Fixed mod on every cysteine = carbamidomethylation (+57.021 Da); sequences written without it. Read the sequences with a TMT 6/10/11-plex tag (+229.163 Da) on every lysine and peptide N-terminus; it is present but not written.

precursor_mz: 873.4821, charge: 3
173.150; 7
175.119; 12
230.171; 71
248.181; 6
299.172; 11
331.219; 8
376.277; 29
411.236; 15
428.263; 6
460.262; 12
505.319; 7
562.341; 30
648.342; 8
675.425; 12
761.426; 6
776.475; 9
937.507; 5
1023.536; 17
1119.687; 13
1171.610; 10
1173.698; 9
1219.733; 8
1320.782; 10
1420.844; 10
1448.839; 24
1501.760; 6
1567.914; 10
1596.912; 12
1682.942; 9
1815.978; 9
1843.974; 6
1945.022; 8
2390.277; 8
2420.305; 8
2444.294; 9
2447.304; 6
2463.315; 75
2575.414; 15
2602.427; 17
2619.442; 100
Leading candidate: TESTLKTTQFSCTLGEK
How sure: 0.99
Error: +0.1 ppm; Explained intensity: 41%; Backbone bonds with an ion: 14 of 16; Source protein: Fatty acid-binding protein 5 (FABP5, Q01469); Location: 56-72; Species: Homo sapiens; Precursor neutral mass: 2617.424 Da; Order taken from the database: S3-T4, K6-T7
Fragment ions: 230.171 cleaved tag, 562.341 y3, 376.277 y1, 1448.839 b9, 1023.536 y7, 675.425 y4, 460.262 b2, 1320.782 b8, 1420.844 a9, 776.475 y5, 1682.942 b11, 331.219 b1, 1219.733 b7, 648.342 b4, 505.319 y2, 761.426 b5

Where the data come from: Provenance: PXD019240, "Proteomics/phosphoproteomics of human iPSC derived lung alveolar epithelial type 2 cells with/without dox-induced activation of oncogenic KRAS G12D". Species of origin: Homo sapiens. Recorded for this sample: strain: iPSC line with NKX2-1 GFP and SFTPC tdTomato reporters; material: iPSC-derived alveolar epithelial type 2 cells; genotype: doxycycline-inducible KRAS G12D in AAVS1; extract: whole proteome; tmt mix: doxycycline vs vehicle. Protein digestion was performed with trypsin. The mass spectrometer was Q Exactive HF-X. Fragment peaks have been charge-reduced to 1+ wherever their charge could be determined.